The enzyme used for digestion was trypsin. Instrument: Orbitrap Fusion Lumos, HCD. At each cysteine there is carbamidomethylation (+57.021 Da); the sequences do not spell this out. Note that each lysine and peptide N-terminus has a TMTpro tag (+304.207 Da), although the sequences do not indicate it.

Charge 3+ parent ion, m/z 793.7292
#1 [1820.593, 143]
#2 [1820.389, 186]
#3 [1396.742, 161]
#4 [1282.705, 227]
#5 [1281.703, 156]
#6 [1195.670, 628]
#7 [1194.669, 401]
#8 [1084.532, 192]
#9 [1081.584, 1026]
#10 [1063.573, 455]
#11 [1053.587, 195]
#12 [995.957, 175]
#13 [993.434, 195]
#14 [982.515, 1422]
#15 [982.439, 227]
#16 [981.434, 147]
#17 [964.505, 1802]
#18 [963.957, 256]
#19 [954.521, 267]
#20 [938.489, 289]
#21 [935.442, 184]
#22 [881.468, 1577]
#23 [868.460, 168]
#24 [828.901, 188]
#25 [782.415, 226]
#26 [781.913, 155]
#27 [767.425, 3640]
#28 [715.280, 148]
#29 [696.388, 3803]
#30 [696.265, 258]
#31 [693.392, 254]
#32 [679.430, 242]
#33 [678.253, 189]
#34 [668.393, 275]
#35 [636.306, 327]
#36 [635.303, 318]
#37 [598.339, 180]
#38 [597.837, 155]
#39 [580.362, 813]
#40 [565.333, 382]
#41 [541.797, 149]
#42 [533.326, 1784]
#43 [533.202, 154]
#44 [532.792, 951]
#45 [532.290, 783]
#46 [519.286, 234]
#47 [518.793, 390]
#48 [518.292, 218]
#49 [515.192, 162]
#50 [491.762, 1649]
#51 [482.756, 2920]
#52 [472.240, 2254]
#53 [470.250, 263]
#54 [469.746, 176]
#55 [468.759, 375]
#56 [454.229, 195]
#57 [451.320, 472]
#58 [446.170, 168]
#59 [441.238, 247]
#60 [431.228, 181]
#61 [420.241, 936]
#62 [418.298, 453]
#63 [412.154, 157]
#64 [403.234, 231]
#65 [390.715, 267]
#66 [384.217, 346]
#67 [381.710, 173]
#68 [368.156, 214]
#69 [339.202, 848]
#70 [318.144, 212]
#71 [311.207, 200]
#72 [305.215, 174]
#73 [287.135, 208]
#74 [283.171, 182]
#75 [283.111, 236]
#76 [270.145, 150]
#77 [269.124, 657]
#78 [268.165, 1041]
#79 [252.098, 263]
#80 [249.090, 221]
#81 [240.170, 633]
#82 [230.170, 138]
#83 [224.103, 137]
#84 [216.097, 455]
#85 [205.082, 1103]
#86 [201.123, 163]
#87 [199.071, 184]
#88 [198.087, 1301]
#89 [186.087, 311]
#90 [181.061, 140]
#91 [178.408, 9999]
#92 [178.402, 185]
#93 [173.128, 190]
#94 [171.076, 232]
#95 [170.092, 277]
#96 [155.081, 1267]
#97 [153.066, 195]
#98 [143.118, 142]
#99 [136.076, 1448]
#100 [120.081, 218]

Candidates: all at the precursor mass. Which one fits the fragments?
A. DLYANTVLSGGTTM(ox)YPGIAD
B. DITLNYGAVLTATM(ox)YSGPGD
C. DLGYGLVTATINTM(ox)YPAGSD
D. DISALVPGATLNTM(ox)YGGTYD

Option A.

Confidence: near certain, 99%
Marked peaks:
m/z 205.082: y2
m/z 472.240: y5
m/z 635.303: y6
m/z 420.241: b1
m/z 533.326: b2
m/z 696.388: b3
m/z 767.425: b4
m/z 881.468: b5
m/z 982.515: b6
m/z 1081.584: b7
m/z 1194.669: b8
m/z 1281.703: b9
m/z 454.229: y5-H2O
m/z 964.505: b6-H2O
m/z 1063.573: b7-H2O
m/z 668.393: a3
m/z 954.521: a6
m/z 1053.587: a7
m/z 198.087: int(GGT-H2O)
m/z 216.097: int(GGT)
m/z 268.165: int(PGI)
m/z 269.124: int(ANT-H2O)
m/z 287.135: int(ANT)
m/z 318.144: int(YPG)
m/z 339.202: int(PGIA)
m/z 412.154: int(TM(ox)Y)
m/z 431.228: int(YPGI)
m/z 136.076: imm Y
m/z 305.215: intact tag
m/z 1282.705: b9+i